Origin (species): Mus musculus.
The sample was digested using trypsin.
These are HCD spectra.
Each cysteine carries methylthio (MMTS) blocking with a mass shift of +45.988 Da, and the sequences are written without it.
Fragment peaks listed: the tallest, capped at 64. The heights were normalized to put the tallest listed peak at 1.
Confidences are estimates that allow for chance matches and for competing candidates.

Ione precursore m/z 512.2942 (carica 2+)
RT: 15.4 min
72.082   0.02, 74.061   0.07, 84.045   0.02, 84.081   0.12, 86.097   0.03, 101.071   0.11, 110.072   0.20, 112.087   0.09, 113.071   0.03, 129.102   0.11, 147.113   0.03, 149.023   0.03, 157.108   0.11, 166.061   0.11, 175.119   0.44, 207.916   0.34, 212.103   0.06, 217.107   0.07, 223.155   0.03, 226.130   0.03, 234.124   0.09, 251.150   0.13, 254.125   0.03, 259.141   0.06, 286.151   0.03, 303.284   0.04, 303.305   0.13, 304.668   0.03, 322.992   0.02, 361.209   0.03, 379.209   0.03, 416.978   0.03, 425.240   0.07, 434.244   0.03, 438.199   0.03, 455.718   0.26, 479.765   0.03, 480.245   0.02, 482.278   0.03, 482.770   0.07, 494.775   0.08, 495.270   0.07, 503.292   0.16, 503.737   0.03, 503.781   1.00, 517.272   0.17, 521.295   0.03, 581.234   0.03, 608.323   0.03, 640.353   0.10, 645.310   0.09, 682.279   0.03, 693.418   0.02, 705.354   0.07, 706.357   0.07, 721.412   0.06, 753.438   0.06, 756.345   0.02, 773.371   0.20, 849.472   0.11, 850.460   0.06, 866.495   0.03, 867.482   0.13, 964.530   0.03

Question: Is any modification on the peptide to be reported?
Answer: No modification to report.

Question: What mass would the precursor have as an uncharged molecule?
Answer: That works out to 1022.574 Da: (m/z − 1.00728) × 2.

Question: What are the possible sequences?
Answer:
1. RNIHSLQR, probability 0.99

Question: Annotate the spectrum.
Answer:
84.045,Q-NH3 immonium
86.097,L/I immonium
101.071,Q immonium
110.072,H immonium
112.087,R-NH3 immonium
157.108,y1-H2O
175.119,y1
223.155,int IH-CO
251.150,int IH
254.125,b2-NH3
286.151,y2-NH3
304.668,b5++
361.209,b6++
425.240,b7++
434.244,y7++
503.292,y4
503.781,p-NH3++
521.295,b4
608.323,b5
640.353,y5
693.418,a6
721.412,b6
753.438,y6
849.472,b7
850.460,y7-NH3
867.482,y7